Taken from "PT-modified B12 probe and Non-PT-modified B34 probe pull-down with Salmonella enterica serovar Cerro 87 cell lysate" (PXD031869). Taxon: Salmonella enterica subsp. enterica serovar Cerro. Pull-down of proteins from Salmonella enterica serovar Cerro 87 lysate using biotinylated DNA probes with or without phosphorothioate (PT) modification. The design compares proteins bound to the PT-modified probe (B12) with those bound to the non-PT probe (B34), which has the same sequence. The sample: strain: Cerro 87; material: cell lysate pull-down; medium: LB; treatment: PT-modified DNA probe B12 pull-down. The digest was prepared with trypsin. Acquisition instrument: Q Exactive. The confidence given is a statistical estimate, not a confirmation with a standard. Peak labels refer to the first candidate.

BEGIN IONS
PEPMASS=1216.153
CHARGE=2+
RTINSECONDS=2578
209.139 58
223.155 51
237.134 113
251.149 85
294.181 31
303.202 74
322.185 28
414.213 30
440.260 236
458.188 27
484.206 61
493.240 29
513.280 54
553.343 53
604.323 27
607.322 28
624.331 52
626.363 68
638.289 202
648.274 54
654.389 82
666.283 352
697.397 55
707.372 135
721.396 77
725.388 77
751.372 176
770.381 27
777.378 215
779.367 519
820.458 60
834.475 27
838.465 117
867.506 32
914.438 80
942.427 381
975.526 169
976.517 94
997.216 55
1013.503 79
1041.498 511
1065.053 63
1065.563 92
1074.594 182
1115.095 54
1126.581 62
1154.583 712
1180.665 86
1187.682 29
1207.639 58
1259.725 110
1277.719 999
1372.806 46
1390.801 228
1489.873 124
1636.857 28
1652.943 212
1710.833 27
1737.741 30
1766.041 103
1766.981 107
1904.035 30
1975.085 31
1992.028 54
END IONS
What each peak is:
303.202	y3+
440.260	y4+
553.343	y5+
654.389	y6+
1180.665	y11+
1277.719	y12+
1390.801	y13+
1489.873	y14+
1652.943	y15+
458.188	b5+
666.283	b7+
779.367	b8+
942.427	b9+
1041.498	b10+
1154.583	b11+
1992.028	b19+
1065.053	b20++
648.274	b7-H2O+
638.289	a7+
751.372	a8+
914.438	a9+
1013.503	a10+
1126.581	a11+
1207.639	precursor-NH3++
209.139	HV-CO internal
223.155	HL-CO internal
237.134	HV internal
251.149	HL internal
322.185	LAH internal
414.213	HLY internal
513.280	HLYV internal
624.331	PPQSTL internal
1065.563	b20++ isotope
Proposed peptide: GDDGLAHLYVLPPQSTLTIHVGK, probability 99%
Modified residues: none
Formula: C110H175N29O33
Monoisotopic mass: 2430.2907 Da
Intensity explained: 73%
Bond coverage: 11 of 22
Precursor neutral mass: 2430.291 Da
Order not fixed by the main ion series: G1-L5, A6-H7, P13-L17, V21-K23